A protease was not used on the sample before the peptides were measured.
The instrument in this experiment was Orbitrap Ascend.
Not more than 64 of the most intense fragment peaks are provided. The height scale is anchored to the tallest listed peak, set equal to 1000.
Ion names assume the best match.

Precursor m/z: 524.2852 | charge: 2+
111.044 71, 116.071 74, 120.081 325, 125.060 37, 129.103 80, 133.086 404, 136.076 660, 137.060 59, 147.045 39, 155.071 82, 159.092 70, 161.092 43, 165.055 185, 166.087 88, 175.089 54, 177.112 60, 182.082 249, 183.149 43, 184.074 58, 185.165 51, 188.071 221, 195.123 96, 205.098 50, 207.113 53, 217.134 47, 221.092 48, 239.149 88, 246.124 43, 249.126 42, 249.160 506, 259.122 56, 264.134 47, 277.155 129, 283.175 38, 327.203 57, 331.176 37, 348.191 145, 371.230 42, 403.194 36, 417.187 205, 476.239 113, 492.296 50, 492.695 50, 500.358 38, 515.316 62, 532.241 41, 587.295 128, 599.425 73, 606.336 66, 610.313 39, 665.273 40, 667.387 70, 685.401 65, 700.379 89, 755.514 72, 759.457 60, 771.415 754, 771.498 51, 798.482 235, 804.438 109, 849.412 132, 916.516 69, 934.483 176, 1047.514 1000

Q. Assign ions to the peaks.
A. 166.087 [y1 +F], 417.187 [y3 +HN], 587.295 [y5 +GL], 700.379 [y6 +L], 771.415 [y7 +A], 934.483 [y8 +Y], 277.155 [b2 +LY], 348.191 [b3 +A], 249.160 [a2], 120.081 [immonium F], 136.076 [immonium Y]

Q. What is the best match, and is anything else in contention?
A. {"LYALGLHNF": "99%"}

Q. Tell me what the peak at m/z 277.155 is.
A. Assignment for m/z 277.155: b2, i.e. the first 2 residues (LY), charge 1+.